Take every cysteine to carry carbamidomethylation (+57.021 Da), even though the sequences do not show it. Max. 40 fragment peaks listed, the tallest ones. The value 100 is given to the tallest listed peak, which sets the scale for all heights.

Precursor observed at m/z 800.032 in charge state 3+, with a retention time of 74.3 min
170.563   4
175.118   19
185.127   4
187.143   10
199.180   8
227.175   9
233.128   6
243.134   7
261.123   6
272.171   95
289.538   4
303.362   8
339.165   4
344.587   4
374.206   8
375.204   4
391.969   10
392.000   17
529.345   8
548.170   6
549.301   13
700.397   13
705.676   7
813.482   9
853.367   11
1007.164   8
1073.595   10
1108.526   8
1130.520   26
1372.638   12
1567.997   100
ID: SFNMSIDDNDGEPYLILSDPR
Confidence: 90%
Could also be: none
Modified residues: none
Formula: C103H156N26O38S
Calculated mass: 2397.0795 Da
Bond coverage: 5 of 20
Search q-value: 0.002
Neutral mass: 2397.074 Da
Order taken from the database: S1-E12, P13-Y14, I16-D19
Peak annotations: 175.118 (y1) | 272.171 (y2) | 374.206 (internal PYL) | 700.397 (y6) | 813.482 (y7) | 1073.595 (y9)

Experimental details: Sample organism: Schistosoma mansoni. Recorded for this sample: material: esophageal fragment of adult worm; time: adult, 45 days after mouse infection. Proteins were digested with trypsin. Acquired on Q Exactive HF.